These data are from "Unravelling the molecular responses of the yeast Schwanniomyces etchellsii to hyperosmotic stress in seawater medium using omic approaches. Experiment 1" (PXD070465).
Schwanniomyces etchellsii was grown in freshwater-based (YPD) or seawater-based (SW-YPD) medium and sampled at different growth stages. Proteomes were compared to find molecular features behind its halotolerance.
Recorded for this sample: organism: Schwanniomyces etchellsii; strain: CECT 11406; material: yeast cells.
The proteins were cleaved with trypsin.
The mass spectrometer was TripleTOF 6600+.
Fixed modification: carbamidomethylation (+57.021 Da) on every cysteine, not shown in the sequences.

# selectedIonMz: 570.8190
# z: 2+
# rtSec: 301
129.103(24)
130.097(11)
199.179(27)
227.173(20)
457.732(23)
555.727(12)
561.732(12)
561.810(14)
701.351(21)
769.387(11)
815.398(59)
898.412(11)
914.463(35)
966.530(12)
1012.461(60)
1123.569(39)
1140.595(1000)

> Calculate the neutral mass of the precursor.
Neutral mass: 1139.623 Da; formula: (m/z − 1.00728) × 2.

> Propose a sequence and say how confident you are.
LLVNTCHKR (very high)

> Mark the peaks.
199.179 [a2] | 227.173 [b2] | 457.732 [y7++] | 561.810 [precursor-H2O++] | 701.351 [y5] | 815.398 [y6] | 914.463 [y7] | 966.530 [b8]

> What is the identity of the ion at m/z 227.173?
The ion at m/z 227.173 is b2, corresponding to the first 2 residues (LL), charge 1+.

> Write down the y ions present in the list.
y5, y6 and y7.

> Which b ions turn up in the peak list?
b2 and b8.

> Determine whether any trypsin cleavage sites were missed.
1 missed: after K8.